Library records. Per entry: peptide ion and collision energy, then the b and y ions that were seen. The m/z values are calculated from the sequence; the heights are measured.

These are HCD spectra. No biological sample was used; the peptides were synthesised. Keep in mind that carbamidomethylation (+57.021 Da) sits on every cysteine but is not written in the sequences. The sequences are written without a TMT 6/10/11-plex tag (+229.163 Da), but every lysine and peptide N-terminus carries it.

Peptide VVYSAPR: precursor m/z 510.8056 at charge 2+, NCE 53
329.239 (rel. int. 100) <b1>
428.307 (rel. int. 77) <b2>
175.119 (rel. int. 55) <y1>
272.172 (rel. int. 30) <y2>
591.370 (rel. int. 29) <b3>
678.402 (rel. int. 9) <b4>
343.209 (rel. int. 8) <y3>
430.241 (rel. int. 8) <y4>
593.304 (rel. int. 5) <y5>
692.373 (rel. int. 2) <y6>

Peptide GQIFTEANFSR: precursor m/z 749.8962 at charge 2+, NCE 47
415.250 (rel. int. 100) <b2>
175.119 (rel. int. 57) <y1>
287.192 (rel. int. 55) <b1>
528.334 (rel. int. 46) <b3>
675.403 (rel. int. 19) <b4>
262.151 (rel. int. 13) <y2>
594.299 (rel. int. 11) <y5>
776.450 (rel. int. 8) <b5>
409.219 (rel. int. 7) <y3>
905.493 (rel. int. 7) <b6>
523.262 (rel. int. 3) <y4>
824.390 (rel. int. 2) <y7>
971.458 (rel. int. 2) <y8>
723.342 (rel. int. 1) <y6>
976.530 (rel. int. 1) <b7>
1324.673 (rel. int. 1) <b10>

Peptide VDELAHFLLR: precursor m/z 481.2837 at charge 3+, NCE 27
548.355 (rel. int. 100) <y4>
757.429 (rel. int. 98) <b5>
343.211 (rel. int. 97) <y5++>
447.748 (rel. int. 58) <b6++>
686.392 (rel. int. 56) <b4>
573.308 (rel. int. 54) <b3>
685.414 (rel. int. 44) <y5>
401.287 (rel. int. 30) <y3>
444.266 (rel. int. 25) <b2>
378.729 (rel. int. 23) <y6++>
521.282 (rel. int. 20) <b7++>
756.452 (rel. int. 20) <y6>
499.793 (rel. int. 17) <y8++>
435.271 (rel. int. 15) <y7++>
175.119 (rel. int. 14) <y1>
577.824 (rel. int. 14) <b8++>
288.203 (rel. int. 7) <y2>
634.366 (rel. int. 6) <b9++>
329.239 (rel. int. 2) <b1>
557.306 (rel. int. 2) <y9++>
894.488 (rel. int. 1) <b6>

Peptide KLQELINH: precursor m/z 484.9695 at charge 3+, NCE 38
479.310 (rel. int. 100) <b4++>
535.852 (rel. int. 62) <b5++>
156.077 (rel. int. 48) <y1>
592.394 (rel. int. 17) <b6++>
649.416 (rel. int. 16) <b7++>
414.789 (rel. int. 14) <b3++>
270.120 (rel. int. 11) <y2>
294.218 (rel. int. 4) <b1++>
350.760 (rel. int. 4) <b2++>
957.613 (rel. int. 3) <b4>
587.428 (rel. int. 2) <b1>
1070.697 (rel. int. 2) <b5>

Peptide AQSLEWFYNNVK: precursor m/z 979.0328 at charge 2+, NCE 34
376.276 (rel. int. 100) <y1>
758.425 (rel. int. 98) <b5>
429.266 (rel. int. 47) <b2>
944.504 (rel. int. 47) <b6>
301.207 (rel. int. 46) <b1>
516.298 (rel. int. 46) <b3>
866.493 (rel. int. 43) <y5>
629.382 (rel. int. 41) <b4>
1091.572 (rel. int. 36) <b7>
703.430 (rel. int. 34) <y4>
1013.562 (rel. int. 33) <y6>
475.344 (rel. int. 32) <y2>
1199.641 (rel. int. 32) <y7>
589.387 (rel. int. 29) <y3>
1328.684 (rel. int. 16) <y8>
1254.636 (rel. int. 14) <b8>
1482.721 (rel. int. 9) <b10>
1368.679 (rel. int. 7) <b9>
1528.800 (rel. int. 7) <y10>
1441.768 (rel. int. 6) <y9>
1581.790 (rel. int. 6) <b11>
1656.858 (rel. int. 4) <y11>

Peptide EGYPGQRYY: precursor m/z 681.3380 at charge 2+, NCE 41
579.298 (rel. int. 100) <b3>
416.234 (rel. int. 42) <b2>
1003.463 (rel. int. 37) <y8>
783.378 (rel. int. 30) <y6>
359.213 (rel. int. 26) <b1>
733.372 (rel. int. 25) <b5>
861.430 (rel. int. 17) <b6>
509.269 (rel. int. 9) <b7++>
182.081 (rel. int. 8) <y1>
501.246 (rel. int. 7) <y3>
686.326 (rel. int. 7) <y5>
676.350 (rel. int. 6) <b4>
946.442 (rel. int. 6) <y7>
345.145 (rel. int. 5) <y2>
629.304 (rel. int. 4) <y4>

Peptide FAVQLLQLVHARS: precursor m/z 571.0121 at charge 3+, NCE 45
675.403 (rel. int. 100) <b4>
448.276 (rel. int. 89) <b2>
547.344 (rel. int. 88) <b3>
569.315 (rel. int. 27) <y5>
788.487 (rel. int. 27) <b5>
470.247 (rel. int. 25) <y4>
682.399 (rel. int. 24) <y6>
810.458 (rel. int. 24) <y7>
377.239 (rel. int. 21) <b1>
333.188 (rel. int. 14) <y3>
235.627 (rel. int. 9) <y4++>
923.542 (rel. int. 9) <y8>
901.571 (rel. int. 7) <b6>
262.151 (rel. int. 4) <y2>
1036.626 (rel. int. 3) <y9>

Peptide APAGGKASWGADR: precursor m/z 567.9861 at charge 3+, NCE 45
301.207 (rel. int. 100) <b1>
175.119 (rel. int. 86) <y1>
701.375 (rel. int. 48) <y12++>
506.321 (rel. int. 19) <b7++>
470.803 (rel. int. 17) <b6++>
762.353 (rel. int. 14) <y7>
418.204 (rel. int. 12) <y4>
549.837 (rel. int. 12) <b8++>
617.331 (rel. int. 12) <y10++>
691.316 (rel. int. 12) <y6>
469.297 (rel. int. 11) <b3>
652.849 (rel. int. 11) <y11++>
604.284 (rel. int. 9) <y5>
526.319 (rel. int. 7) <b4>
764.420 (rel. int. 7) <b12++>
671.388 (rel. int. 6) <b10++>
398.260 (rel. int. 5) <b2>
290.146 (rel. int. 4) <y2>
1233.654 (rel. int. 4) <y10>
583.340 (rel. int. 3) <b5>
588.820 (rel. int. 2) <y9++>
642.877 (rel. int. 2) <b9++>

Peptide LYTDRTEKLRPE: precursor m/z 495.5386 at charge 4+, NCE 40
245.113 (rel. int. 100) <y2>
419.921 (rel. int. 97) <y8+++>
551.327 (rel. int. 97) <y7++>
343.254 (rel. int. 85) <b1>
506.318 (rel. int. 75) <b2>
722.392 (rel. int. 57) <b4>
489.285 (rel. int. 43) <b8+++>
500.803 (rel. int. 42) <y6++>
526.980 (rel. int. 40) <b9+++>
607.365 (rel. int. 23) <b3>
439.750 (rel. int. 22) <b5++>
546.300 (rel. int. 22) <y11+++>
514.298 (rel. int. 15) <y4>
458.263 (rel. int. 13) <y9+++>
554.795 (rel. int. 13) <b7++>
148.060 (rel. int. 12) <y1>
490.274 (rel. int. 12) <b6++>
401.214 (rel. int. 10) <y3>
818.946 (rel. int. 10) <y11++>
629.377 (rel. int. 5) <y8++>

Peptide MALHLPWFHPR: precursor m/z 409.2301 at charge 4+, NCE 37
545.332 (rel. int. 100) <b3>
432.248 (rel. int. 74) <b2>
272.172 (rel. int. 61) <y2>
556.299 (rel. int. 41) <y4>
341.699 (rel. int. 36) <b4++>
175.119 (rel. int. 34) <y1>
742.378 (rel. int. 33) <y5>
361.211 (rel. int. 29) <b1>
682.391 (rel. int. 25) <b4>
409.230 (rel. int. 21) <y3>
839.431 (rel. int. 17) <y6>
398.241 (rel. int. 9) <b5++>
420.219 (rel. int. 9) <y6++>
795.475 (rel. int. 9) <b5>
205.119 (rel. int. 5) <y3++>
446.767 (rel. int. 3) <b6++>
371.693 (rel. int. 2) <y5++>
136.589 (rel. int. 1) <y2++>
952.515 (rel. int. 1) <y7>

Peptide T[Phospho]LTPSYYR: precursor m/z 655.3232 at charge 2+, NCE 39
175.119 (rel. int. 100) <y1>
685.330 (rel. int. 55) <y5>
899.462 (rel. int. 27) <y7>
411.184 (rel. int. 21) <b1>
786.378 (rel. int. 19) <y6>
338.182 (rel. int. 12) <y2>
625.316 (rel. int. 9) <b3>
588.278 (rel. int. 7) <y4>
501.246 (rel. int. 6) <y3>
343.169 (rel. int. 4) <y5++>
809.401 (rel. int. 4) <b5>
524.268 (rel. int. 3) <b2>

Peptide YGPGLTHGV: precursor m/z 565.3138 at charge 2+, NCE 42
604.329 (rel. int. 100) <b4>
717.413 (rel. int. 81) <b5>
450.255 (rel. int. 54) <b2>
312.167 (rel. int. 53) <y3>
393.234 (rel. int. 49) <b1>
818.461 (rel. int. 47) <b6>
413.214 (rel. int. 7) <y4>
547.308 (rel. int. 5) <b3>
478.264 (rel. int. 4) <b7++>
175.108 (rel. int. 3) <y2>
506.774 (rel. int. 3) <b8++>
737.394 (rel. int. 3) <y8>
680.373 (rel. int. 2) <y7>
118.086 (rel. int. 1) <y1>

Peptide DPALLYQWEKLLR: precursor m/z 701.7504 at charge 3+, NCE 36
345.197 (rel. int. 100) <b1>
880.027 (rel. int. 86) <y12++>
626.371 (rel. int. 48) <b4>
739.455 (rel. int. 48) <b5>
175.119 (rel. int. 43) <y1>
379.776 (rel. int. 19) <y4++>
513.287 (rel. int. 19) <b3>
965.066 (rel. int. 14) <b12++>
682.898 (rel. int. 10) <y8++>
758.545 (rel. int. 10) <y4>
795.982 (rel. int. 10) <y10++>
831.501 (rel. int. 10) <y11++>
851.982 (rel. int. 10) <b10++>
887.588 (rel. int. 10) <y5>
902.518 (rel. int. 10) <b6>
1030.577 (rel. int. 10) <b7>
1073.667 (rel. int. 10) <y6>
1201.725 (rel. int. 10) <y7>
442.250 (rel. int. 5) <b2>
1364.789 (rel. int. 5) <y8>